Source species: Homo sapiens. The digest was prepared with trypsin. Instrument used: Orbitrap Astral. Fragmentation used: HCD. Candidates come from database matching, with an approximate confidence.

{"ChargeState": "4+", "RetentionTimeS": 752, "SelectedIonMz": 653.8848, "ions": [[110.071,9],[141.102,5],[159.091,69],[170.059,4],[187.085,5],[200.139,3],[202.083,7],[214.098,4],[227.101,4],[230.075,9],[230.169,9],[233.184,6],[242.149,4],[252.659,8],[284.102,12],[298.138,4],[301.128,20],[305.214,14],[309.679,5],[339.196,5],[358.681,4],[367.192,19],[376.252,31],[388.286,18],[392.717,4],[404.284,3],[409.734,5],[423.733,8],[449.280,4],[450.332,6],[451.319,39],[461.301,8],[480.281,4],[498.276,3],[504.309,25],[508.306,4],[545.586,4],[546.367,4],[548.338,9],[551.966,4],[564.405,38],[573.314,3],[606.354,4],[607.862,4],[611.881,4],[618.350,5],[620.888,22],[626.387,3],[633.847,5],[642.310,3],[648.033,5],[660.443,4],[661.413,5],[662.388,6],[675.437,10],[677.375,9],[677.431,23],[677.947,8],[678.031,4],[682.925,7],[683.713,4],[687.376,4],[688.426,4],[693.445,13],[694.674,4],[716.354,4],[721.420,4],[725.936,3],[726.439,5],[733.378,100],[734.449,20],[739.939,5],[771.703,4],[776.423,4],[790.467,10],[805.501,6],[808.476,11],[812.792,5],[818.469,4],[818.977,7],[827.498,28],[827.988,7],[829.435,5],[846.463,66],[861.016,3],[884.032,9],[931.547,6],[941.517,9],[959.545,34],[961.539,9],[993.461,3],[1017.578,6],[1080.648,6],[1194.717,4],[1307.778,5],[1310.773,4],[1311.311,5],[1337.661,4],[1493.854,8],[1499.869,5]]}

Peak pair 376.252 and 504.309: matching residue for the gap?
Gap of 128.057 observed, consistent with residue mass 128.059 for glutamine (Q).

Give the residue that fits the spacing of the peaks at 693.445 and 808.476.
A gap of 115.031 fits aspartate (D), residue mass 115.027.

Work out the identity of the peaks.
m/z 451.319: y1 +K(+304.21)
m/z 564.405: y2 +L
m/z 693.445: y3 +E
m/z 808.476: y4 +D
m/z 620.888: y5²⁺ +K(+304.21)
m/z 677.431: y6²⁺ +I
m/z 734.449: y7²⁺ +N
m/z 827.498: y8²⁺ +W
m/z 884.032: y9²⁺ +I
m/z 376.252: b1 +(+304.21)-A
m/z 504.309: b2 +Q
m/z 618.350: b3 +N
m/z 733.378: b4 +D
m/z 846.463: b5 +L
m/z 959.545: b6 +I
m/z 675.437: y3-H2O
m/z 790.467: y4-H2O
m/z 611.881: y5-H2O²⁺
m/z 725.936: y7-NH3²⁺
m/z 818.977: y8-NH3²⁺
m/z 716.354: b4-NH3
m/z 829.435: b5-NH3
m/z 818.469: a5
m/z 931.547: a6
m/z 202.083: int(ND-CO)
m/z 230.075: int(ND)
m/z 301.128: int(WN)
m/z 548.338: int(K(+304.21)D)
m/z 677.375: int(K(+304.21)DE)
m/z 159.091: imm W
m/z 305.214: whole tag
m/z 726.439: y7-NH3²⁺ iso1

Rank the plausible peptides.
1. (+304.21)-AQNDLIWNIK(+304.21)DELK(+304.21) - 99%

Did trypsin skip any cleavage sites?
1, namely after K10.

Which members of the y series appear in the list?
y1, y2, y3, y4, y5, y6, y7, y8 and y9.

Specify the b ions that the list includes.
b1, b2, b3, b4, b5 and b6.

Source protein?
Poly [ADP-ribose] polymerase 1 (PARP1, P09874), residues 240 to 253.